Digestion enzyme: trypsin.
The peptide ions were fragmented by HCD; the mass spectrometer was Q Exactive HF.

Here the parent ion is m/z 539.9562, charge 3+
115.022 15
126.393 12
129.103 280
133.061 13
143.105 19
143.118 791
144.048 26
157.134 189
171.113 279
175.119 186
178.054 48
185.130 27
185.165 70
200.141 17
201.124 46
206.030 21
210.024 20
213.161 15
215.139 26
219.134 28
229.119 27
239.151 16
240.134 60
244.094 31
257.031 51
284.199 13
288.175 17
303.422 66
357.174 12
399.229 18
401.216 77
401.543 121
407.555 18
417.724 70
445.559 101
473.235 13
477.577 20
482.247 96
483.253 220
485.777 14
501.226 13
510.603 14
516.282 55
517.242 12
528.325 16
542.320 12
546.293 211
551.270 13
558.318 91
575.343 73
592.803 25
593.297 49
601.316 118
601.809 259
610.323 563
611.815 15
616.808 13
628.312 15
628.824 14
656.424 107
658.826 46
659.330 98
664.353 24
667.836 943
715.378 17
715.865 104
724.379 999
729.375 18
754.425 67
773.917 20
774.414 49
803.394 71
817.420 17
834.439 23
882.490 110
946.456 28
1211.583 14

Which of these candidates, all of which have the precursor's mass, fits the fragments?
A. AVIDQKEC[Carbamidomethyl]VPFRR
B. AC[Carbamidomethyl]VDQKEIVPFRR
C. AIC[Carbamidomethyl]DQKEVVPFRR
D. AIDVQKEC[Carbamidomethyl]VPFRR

AVIDQKEC[Carbamidomethyl]VPFRR, option A. How many b and y ions does each candidate match? 14 for A, 4 for B, 5 for C and 11 for D.

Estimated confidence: 0.99
Annotated peaks: 175.119 = y1+ +R; 575.343 = y4+ +PFR; 288.175 = y4++; 834.439 = y6+ +C[Carbamidomethyl]V; 417.724 = y6++; 482.247 = y7++ +E; 546.293 = y8++ +K; 610.323 = y9++ +Q; 667.836 = y10++ +D; 445.559 = y10+++; 724.379 = y11++ +I; 483.253 = y11+++; 773.917 = y12++ +V; 171.113 = b2+ +AV; 284.199 = b3+ +I; 399.229 = b4+ +D; 558.318 = y4-NH3+; 817.420 = y6-NH3+; 946.456 = y7-NH3+; 473.235 = y7-H2O++; 601.316 = y9-H2O++; 601.809 = y9-NH3++; 658.826 = y10-H2O++; 659.330 = y10-NH3++; 715.378 = y11-H2O++; 715.865 = y11-NH3++; 143.118 = a2+; 185.165 = int(VI-CO); 201.124 = int(ID-CO); 213.161 = int(VI); 229.119 = int(ID); 244.094 = int(DQ); 517.242 = int(KEC[Carbamidomethyl]V)